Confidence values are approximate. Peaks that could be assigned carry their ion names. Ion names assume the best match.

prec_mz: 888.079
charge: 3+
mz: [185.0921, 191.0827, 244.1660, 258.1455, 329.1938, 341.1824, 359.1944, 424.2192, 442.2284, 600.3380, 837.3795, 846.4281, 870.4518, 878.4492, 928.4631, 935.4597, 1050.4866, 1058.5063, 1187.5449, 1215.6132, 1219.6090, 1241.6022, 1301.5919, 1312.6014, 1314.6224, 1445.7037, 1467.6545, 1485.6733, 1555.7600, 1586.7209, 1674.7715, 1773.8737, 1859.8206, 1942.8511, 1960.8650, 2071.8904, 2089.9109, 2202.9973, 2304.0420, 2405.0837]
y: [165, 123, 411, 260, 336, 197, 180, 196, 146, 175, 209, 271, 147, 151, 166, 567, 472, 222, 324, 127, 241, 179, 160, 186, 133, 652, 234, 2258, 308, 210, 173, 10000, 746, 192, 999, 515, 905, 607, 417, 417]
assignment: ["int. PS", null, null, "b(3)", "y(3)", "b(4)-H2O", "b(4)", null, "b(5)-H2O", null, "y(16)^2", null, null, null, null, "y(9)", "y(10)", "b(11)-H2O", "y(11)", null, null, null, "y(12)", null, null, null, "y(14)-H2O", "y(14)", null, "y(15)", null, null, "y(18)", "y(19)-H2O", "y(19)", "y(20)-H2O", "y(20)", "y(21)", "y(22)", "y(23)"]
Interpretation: TGVTTLETGESTPSNHDGTATFEGPR 0.99
Monoisotopic mass: 2661.2154 Da
Matched intensity: 44%
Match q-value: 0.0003
Source protein: Tat pathway signal sequence domain protein (SRIMR7_31635, A0ABY3Z8U3)
Location: 83-108
Organism: Streptomyces rimosus
Precursor neutral mass: 2661.215 Da
Residues the ladder does not order: T1-V3, G9-E10, P13-S14, G18-E23, G24-R26

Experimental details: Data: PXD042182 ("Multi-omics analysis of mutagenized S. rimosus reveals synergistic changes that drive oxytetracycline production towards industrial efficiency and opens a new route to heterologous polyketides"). The sample comes from Streptomyces rimosus subsp. rimosus. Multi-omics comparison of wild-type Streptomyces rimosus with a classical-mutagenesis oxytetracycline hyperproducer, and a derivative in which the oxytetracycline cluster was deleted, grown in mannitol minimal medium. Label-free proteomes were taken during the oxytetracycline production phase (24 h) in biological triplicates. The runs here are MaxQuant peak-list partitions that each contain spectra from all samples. Conditions of this sample: material: cells. Cleavage enzyme: trypsin. Analysis was carried out on Q Exactive HF. Note that fragments of known charge are reported as if singly charged.